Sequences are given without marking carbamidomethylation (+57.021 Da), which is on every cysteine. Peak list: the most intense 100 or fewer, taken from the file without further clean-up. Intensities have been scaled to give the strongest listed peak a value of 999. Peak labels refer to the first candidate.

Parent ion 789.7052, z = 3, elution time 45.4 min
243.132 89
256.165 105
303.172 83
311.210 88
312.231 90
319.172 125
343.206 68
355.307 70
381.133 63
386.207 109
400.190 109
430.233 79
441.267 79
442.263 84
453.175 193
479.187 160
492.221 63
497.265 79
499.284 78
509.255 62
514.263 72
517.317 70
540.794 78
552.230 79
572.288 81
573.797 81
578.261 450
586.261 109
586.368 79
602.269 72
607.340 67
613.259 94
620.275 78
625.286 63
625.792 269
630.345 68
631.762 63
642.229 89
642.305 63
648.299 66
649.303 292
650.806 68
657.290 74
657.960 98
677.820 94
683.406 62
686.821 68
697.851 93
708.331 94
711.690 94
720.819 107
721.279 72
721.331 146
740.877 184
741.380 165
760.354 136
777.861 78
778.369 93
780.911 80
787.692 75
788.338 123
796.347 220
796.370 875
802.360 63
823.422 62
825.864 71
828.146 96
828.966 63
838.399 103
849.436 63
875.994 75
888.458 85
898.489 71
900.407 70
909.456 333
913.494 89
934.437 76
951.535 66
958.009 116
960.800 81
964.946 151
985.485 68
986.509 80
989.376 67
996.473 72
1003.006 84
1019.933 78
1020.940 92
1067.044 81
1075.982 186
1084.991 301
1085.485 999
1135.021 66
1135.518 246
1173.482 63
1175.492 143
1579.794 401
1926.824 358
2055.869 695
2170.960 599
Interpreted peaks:
  479.187 y4
  578.261 y5
  649.303 y6
  796.370 y7
  909.456 y8
  996.473 y9
  760.354 y14²⁺
  825.864 y15²⁺
  1926.824 y17
  2055.869 y18
  1084.991 y19²⁺
  312.231 b3
  441.267 b4
  985.485 b8
  650.806 b11²⁺
  778.369 y7-H2O
  1019.933 y18-NH3²⁺
  1075.982 y19-H2O²⁺
  720.819 b13-H2O²⁺
  453.175 internal HGEE
Interpretation: VVIEEFMHGEEASLFAVCDGK (near certain, 99%)
Formula: C104H159N25O34S2
Matched intensity: 34%
Cleavages seen: 13 of 20
Observed mass: 2366.094 Da

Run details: The sample derives from Caulobacter vibrioides NA1000. Recorded for this sample: strain: NA1000; material: whole cells. Enzymatic digestion was performed using trypsin. Measured on timsTOF Pro.